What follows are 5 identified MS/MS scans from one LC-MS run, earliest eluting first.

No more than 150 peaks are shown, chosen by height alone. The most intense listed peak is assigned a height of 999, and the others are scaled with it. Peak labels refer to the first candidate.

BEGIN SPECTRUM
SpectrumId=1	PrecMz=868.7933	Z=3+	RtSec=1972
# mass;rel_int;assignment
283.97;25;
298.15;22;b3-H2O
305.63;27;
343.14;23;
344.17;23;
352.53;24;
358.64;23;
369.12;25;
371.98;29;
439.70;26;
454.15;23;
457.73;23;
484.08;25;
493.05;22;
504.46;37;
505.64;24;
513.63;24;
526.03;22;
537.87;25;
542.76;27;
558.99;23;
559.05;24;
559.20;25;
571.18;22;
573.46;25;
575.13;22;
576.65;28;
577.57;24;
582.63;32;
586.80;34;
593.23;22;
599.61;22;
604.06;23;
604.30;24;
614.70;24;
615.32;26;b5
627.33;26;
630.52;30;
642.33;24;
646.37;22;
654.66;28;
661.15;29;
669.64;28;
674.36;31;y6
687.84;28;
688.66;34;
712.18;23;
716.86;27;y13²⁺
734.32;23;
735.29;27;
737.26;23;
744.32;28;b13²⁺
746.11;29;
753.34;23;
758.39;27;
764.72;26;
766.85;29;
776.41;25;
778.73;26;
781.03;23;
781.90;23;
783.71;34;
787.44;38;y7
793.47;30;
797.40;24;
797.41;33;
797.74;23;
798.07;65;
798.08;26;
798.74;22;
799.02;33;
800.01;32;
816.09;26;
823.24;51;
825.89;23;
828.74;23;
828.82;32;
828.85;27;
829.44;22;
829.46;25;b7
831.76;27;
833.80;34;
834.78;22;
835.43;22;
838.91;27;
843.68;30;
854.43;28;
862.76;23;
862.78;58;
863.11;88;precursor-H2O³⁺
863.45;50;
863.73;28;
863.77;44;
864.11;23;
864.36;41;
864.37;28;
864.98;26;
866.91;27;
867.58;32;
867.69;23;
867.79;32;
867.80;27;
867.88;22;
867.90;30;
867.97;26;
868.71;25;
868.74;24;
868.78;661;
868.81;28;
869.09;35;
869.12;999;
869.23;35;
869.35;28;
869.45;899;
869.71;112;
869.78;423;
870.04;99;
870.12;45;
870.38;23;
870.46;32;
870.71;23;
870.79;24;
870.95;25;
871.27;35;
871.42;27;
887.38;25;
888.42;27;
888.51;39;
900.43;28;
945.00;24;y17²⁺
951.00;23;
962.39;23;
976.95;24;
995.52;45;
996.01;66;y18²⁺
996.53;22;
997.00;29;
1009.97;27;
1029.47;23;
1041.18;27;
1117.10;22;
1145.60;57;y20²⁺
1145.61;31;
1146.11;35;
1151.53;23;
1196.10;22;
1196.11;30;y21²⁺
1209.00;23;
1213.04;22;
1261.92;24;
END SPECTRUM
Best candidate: TLTGK[+114.0429]TITLEVESNDTIDNVKAK, firm
Elemental formula: C110H190N30O42 | Explained intensity: 6% | Source protein: Ubiquitin-ribosomal protein eL40 fusion protein (A0A7L5NVQ0) | Position in protein: 7-29

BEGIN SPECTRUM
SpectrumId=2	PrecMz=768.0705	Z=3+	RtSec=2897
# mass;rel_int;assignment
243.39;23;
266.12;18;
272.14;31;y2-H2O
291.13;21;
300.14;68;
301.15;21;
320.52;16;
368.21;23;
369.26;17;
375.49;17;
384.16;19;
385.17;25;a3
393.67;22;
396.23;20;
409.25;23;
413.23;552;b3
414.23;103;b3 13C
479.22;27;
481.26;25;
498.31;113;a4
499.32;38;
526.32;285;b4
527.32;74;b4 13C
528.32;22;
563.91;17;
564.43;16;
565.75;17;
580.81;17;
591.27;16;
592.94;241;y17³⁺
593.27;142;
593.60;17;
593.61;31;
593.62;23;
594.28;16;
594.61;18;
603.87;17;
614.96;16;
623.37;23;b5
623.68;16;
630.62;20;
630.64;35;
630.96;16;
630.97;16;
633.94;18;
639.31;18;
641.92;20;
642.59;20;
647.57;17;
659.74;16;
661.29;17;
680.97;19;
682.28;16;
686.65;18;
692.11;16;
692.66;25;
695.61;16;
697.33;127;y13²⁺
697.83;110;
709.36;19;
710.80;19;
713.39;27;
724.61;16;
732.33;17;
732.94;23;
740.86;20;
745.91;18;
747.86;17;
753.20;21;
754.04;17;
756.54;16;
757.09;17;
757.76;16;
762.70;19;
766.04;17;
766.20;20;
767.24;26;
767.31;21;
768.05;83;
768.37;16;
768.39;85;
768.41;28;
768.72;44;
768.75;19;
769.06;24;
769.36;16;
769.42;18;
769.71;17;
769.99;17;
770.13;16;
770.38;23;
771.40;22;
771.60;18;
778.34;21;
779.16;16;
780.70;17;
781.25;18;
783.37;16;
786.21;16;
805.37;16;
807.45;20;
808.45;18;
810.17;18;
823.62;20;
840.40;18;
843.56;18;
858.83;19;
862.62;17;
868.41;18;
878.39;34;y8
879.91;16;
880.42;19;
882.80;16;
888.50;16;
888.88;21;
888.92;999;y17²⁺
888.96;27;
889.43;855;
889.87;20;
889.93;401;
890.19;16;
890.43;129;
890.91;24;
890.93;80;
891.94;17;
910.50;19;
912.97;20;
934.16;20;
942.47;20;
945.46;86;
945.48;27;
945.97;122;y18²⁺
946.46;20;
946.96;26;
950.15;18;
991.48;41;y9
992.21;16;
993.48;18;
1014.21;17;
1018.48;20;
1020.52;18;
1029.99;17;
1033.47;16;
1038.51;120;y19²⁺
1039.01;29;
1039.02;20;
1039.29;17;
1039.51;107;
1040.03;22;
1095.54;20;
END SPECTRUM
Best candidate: LLWIPNATPPAHLTGEFPGDR, good
Elemental formula: C107H160N28O29 | Explained intensity: 39% | Source protein: Chloroplast light-harvesting complex I protein (Lhca5, A8HPC6) | Position in protein: 9-29

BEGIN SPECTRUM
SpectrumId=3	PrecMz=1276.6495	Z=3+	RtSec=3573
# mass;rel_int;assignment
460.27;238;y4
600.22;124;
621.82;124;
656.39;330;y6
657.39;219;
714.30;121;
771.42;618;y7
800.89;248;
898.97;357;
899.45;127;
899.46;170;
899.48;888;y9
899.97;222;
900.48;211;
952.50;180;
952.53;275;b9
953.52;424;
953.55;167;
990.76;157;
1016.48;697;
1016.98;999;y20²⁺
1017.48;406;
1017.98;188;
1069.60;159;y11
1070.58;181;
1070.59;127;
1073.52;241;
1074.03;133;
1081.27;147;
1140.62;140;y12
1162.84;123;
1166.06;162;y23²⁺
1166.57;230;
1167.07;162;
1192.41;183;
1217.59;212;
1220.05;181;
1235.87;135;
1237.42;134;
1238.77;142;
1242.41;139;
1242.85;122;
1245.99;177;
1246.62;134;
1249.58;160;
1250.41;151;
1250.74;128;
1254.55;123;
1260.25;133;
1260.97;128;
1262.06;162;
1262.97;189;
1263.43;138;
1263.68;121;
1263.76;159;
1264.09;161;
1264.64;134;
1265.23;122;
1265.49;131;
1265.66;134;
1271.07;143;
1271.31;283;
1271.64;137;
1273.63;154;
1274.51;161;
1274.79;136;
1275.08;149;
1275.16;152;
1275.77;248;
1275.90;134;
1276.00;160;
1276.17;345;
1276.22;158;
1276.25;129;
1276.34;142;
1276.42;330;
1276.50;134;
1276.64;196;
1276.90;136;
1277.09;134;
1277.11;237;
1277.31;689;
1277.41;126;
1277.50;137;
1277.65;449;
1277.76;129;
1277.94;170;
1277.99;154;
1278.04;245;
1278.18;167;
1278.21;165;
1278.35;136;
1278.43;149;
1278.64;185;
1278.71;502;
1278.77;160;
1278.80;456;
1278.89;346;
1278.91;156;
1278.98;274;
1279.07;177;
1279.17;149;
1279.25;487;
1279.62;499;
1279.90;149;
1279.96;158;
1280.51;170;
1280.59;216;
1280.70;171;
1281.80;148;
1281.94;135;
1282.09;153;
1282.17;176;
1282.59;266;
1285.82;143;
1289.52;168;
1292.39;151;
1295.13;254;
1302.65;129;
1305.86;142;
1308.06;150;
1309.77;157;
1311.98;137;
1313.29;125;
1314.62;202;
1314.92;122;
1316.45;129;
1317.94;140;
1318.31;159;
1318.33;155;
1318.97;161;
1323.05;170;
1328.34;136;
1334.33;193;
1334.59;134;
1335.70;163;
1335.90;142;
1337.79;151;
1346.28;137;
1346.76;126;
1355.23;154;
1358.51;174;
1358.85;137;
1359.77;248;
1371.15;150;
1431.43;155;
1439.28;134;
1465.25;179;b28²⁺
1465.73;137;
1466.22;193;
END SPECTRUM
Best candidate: WLGPLTGQVPAYLTGELPGDYGWDTAGLGADPVTLAR, good
Elemental formula: C176H263N43O53 | Explained intensity: 13% | Source protein: Chlorophyll a/b binding protein (LHCPII, Q39726) | Position in protein: 160-196

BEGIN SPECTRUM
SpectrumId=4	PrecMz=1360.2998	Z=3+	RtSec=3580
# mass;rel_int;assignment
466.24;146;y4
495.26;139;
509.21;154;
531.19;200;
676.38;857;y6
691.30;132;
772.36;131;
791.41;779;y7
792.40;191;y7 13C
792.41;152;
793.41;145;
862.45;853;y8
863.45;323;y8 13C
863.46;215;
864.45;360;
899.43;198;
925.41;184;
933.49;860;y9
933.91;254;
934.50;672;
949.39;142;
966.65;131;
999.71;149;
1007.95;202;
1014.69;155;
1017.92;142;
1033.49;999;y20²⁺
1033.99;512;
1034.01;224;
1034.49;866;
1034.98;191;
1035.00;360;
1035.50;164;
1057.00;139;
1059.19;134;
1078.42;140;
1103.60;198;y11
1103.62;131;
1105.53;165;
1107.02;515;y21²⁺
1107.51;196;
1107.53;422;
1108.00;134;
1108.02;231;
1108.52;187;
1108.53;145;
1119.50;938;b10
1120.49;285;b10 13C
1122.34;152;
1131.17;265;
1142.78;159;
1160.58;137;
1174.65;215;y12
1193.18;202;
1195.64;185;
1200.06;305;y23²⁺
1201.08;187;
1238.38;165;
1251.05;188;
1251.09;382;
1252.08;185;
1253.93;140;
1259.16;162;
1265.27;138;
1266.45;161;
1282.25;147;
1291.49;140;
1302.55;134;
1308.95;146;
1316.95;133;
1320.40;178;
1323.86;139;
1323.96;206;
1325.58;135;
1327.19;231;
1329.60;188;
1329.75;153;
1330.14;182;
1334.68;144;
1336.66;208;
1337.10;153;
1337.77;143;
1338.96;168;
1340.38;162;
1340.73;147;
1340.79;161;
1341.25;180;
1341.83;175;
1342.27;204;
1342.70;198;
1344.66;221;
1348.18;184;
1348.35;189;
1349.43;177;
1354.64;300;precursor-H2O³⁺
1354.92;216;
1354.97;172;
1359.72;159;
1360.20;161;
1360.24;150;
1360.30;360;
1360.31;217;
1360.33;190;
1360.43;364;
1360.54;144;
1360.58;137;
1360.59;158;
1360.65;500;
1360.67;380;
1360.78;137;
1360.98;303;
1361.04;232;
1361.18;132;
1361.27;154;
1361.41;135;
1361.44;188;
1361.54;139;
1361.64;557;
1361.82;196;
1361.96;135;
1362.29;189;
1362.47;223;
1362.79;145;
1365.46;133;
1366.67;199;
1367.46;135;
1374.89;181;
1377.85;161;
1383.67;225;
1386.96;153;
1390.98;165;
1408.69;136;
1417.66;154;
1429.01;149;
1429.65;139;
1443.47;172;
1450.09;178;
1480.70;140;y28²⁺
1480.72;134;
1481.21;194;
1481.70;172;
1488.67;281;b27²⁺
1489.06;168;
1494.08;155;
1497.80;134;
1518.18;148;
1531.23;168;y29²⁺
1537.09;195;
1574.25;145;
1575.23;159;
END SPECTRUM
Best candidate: WLGPFSENSTPSYLTGEFPGDYGWDTAGLAADPITFAK, good
Elemental formula: C190H264N42O59 | Explained intensity: 24% | Source protein: Chloroplast light-harvesting complex II protein Lhcbm6 (A4QPI3)

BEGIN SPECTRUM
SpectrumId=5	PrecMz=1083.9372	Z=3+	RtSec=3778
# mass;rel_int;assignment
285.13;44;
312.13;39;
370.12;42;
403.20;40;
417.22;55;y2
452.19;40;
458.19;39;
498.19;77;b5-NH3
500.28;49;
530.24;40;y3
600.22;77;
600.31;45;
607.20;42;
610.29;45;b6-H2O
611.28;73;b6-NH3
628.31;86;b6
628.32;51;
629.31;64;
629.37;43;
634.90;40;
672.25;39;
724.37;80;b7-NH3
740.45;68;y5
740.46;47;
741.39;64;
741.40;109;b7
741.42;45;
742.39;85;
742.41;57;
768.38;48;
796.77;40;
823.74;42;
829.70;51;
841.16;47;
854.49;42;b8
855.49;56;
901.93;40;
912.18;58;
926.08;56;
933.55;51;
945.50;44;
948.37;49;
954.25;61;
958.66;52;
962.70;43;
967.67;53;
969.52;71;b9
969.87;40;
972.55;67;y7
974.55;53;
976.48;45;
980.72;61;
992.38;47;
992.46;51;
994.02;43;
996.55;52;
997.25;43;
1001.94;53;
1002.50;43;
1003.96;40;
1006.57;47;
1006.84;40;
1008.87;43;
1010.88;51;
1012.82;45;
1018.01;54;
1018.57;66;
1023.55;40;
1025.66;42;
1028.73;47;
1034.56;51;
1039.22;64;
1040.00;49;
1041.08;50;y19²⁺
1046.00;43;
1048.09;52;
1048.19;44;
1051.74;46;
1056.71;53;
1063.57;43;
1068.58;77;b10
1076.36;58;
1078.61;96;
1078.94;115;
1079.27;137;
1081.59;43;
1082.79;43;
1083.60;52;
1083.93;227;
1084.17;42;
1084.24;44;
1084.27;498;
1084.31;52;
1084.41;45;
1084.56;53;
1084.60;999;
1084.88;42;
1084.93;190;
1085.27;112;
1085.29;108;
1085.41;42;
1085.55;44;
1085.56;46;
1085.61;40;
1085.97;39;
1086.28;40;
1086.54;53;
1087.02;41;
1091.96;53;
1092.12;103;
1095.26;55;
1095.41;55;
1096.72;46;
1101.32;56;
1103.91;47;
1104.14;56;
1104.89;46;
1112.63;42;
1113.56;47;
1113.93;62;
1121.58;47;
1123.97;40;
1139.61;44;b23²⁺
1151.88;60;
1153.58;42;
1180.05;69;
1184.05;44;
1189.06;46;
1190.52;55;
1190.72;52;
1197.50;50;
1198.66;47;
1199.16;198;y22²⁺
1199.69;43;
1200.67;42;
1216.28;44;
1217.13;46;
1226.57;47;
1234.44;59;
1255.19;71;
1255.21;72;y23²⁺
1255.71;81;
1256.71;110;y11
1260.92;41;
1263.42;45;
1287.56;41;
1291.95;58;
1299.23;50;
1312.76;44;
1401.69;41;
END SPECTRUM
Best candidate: QTDGLLLLDVTPLTLGIETAGGVMTPLIK[+114.0429]R, good
Elemental formula: C144H249N37O45S | Explained intensity: 14% | Source protein: Heat shock protein 70 (Q6WGI4) | Position in protein: 370-399

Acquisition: Derived from Euglena gracilis. Conditions of this sample: strain: NIES-48; material: cells; treatment: anaerobic (sealed, dark, no shaking, 2 days); medium: nitrogen-free modified Cramer-Myers medium pH 3.5; extract: K-epsilon-GG ubiquitin remnant peptide enrichment; method: timsTOF HT, 60 min gradient, DDA. For digestion, trypsin was used. Low-resolution MS/MS; allow 0.5 m/z on fragment masses.